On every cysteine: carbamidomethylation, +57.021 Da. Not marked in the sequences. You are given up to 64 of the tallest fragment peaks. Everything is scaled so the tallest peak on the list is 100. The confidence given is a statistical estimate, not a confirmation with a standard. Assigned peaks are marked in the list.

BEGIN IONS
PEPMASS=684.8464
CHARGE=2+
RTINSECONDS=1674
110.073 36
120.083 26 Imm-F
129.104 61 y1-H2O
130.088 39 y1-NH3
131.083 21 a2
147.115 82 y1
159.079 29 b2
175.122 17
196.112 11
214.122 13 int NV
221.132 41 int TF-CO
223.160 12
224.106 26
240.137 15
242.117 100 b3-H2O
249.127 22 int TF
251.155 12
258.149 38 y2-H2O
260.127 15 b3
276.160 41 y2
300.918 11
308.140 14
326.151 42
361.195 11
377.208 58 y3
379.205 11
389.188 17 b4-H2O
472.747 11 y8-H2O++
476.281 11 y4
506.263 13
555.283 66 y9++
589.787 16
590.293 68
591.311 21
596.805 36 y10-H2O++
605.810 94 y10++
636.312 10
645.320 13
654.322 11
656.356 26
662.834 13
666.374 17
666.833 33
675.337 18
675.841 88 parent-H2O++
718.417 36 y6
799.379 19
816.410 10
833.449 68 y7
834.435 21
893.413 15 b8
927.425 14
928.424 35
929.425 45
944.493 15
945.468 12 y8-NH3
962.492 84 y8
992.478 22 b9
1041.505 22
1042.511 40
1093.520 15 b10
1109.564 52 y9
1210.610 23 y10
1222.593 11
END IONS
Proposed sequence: GTTFEDKNVTEK
Reliability: 0.99
PTMs: none | Chemical formula: C58H93N15O23 | Mass error: +15.6 ppm | Matched intensity: 64% | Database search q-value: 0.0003 | From protein: Chitin-binding protein (CKN69_05250, A0A7Z8CZB5) | Residues: 254-265 | Protein's organism: Carnobacterium divergens | Observed mass: 1367.678 Da | Order taken from the database: G1-T2, K7-N8

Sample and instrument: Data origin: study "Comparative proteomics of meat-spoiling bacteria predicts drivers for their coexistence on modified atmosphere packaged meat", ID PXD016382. Experimental condition: material: bacterial cells; medium: meat simulation medium; time: exponential growth phase. Proteolysis was carried out with trypsin. The instrument in this experiment was Q Exactive HF-X; ions were fragmented by HCD.